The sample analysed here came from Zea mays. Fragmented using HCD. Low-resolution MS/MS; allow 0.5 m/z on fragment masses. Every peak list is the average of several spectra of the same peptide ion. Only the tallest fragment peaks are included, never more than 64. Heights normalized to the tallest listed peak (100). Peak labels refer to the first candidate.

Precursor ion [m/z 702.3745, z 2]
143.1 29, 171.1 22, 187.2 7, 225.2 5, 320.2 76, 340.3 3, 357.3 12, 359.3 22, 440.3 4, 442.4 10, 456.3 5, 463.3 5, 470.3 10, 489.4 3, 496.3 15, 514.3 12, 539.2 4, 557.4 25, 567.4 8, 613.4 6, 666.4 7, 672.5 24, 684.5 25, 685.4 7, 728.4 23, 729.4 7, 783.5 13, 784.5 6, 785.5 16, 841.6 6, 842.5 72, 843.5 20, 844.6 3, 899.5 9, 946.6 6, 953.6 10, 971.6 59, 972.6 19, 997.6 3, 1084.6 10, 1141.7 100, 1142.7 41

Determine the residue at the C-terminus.
K, that is, lysine.

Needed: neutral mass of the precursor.
From (m/z − 1.00728) × 2 we get 1402.734 Da.

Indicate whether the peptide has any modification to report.
No reportable modification.

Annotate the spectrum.
b3+ 320.2 | y3+ 359.3 | y4-H2O+ 440.3 | y5+ 557.4 | y6+ 672.5 | y7+ 785.5 | y8+ 842.5 | y8+ M+1 843.5 | b9+ 946.6 | y9-H2O+ 953.6 | y9+ 971.6 | y9+ M+1 972.6 | y10+ 1084.6 | y11+ 1141.7 | y11+ M+1 1142.7

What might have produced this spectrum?
#1 YVGLEGLDVVDPK (confident, 99%)

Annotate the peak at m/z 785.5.
At m/z 785.5: y7+, corresponding to the last 7 residues (LDVVDPK), charge 1+.

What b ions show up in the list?
b3 and b9.